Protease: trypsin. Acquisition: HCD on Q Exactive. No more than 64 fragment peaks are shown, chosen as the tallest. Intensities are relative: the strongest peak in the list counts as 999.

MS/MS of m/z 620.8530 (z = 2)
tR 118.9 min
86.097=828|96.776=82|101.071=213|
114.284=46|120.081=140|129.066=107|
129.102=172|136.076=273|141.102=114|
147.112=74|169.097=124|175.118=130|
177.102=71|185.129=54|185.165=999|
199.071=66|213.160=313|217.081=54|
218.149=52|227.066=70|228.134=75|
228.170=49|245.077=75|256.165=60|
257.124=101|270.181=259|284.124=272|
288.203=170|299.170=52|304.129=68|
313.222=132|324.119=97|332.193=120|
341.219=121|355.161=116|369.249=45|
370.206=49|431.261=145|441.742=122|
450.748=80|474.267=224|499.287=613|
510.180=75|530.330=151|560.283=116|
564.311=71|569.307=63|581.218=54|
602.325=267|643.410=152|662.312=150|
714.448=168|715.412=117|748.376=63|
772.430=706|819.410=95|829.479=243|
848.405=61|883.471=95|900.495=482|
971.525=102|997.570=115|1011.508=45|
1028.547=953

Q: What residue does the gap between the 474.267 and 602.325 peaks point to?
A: Measured gap 128.058 versus residue mass 128.059: a match to glutamine (Q).

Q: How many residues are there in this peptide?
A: The peptide is 12 residues long.

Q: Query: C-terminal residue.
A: Arginine (R)

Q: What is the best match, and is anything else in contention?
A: LVGAQGLQGELR (prob. 0.99)

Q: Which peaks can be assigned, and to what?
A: 175.118: y1, 288.203: y2, 474.267: y4, 602.325: y5, 715.412: y6, 772.430: y7, 900.495: y8, 450.748: y8^2, 971.525: y9, 1028.547: y10, 564.311: y11^2, 213.160: b2, 270.181: b3, 341.219: b4, 441.742: y8-H2O^2, 185.165: a2, 313.222: a4, 129.066: int GA, 228.134: int VGA, 257.124: int GAQ, 299.170: int QGL, 370.206: int AQGL, 86.097: imm. L/I, 101.071: imm. Q

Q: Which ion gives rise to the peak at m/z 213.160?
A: The peak at m/z 213.160 is assigned to b2, which represents the first 2 residues (LV), charge 1+.

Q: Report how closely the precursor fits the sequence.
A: Calculation gives m/z 620.8540, hence an error of -1.7 ppm.

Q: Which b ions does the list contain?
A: b2, b3 and b4.

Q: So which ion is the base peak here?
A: The ion observed at m/z 185.165 is a2. It represents the first 2 residues (LV), charge 1+, minus CO.